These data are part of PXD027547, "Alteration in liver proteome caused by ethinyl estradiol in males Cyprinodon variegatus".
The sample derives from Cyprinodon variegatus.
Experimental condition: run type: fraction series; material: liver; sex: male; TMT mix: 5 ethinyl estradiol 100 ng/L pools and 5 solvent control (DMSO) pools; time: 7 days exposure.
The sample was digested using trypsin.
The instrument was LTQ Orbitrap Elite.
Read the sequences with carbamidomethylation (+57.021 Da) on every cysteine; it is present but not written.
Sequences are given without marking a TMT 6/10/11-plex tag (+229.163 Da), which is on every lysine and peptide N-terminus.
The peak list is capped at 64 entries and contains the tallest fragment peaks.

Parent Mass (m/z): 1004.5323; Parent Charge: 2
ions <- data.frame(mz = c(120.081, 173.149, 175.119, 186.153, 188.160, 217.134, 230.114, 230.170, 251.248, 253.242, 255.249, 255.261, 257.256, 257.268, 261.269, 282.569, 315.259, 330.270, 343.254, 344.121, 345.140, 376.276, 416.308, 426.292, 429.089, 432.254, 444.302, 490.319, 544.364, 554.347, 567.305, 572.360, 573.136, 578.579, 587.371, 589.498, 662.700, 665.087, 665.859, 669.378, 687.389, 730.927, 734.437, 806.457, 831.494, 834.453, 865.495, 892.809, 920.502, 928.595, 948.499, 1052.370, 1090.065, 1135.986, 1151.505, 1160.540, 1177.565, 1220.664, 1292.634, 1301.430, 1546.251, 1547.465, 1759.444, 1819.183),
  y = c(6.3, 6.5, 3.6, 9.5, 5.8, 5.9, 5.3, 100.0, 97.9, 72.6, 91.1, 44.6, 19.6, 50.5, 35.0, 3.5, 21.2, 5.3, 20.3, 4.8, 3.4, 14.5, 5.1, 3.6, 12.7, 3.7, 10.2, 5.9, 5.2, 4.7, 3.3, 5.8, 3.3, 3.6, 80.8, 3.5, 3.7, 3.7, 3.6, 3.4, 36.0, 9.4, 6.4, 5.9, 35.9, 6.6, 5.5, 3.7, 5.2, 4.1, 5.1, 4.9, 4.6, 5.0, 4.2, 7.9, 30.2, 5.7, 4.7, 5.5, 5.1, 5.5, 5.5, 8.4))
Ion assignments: 376.276 (y1 +K); 490.319 (y2 +N); 587.371 (y3 +P); 734.437 (y4 +F); 831.494 (y5 +P); 343.254 (b1 +L); 444.302 (b2 +T); 572.360 (b3 +Q); 687.389 (b4 +D); 834.453 (b5 +F); 948.499 (b6 +N); 1177.565 (b8 +ND); 426.292 (b2-H2O); 554.347 (b3-H2O); 669.378 (b4-H2O); 1160.540 (b8-NH3); 315.259 (a1); 416.308 (a2); 544.364 (a3); 806.457 (a5); 920.502 (a6); 344.121 (internal-NND); 345.140 (internal-TQD); 120.081 (immonium F); 230.170 (tag ion)
Match: LTQDFNNDPFPNK - 99%
PTMs: only the fixed ones
Elemental formula: C85[13C]8H140N20[15N]2O27
Theoretical neutral mass: 2007.0467 Da
Precursor error: +1.6 ppm
Intensity explained: 43%
Bond coverage: 11 of 12
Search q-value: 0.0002
Neutral mass: 2007.050 Da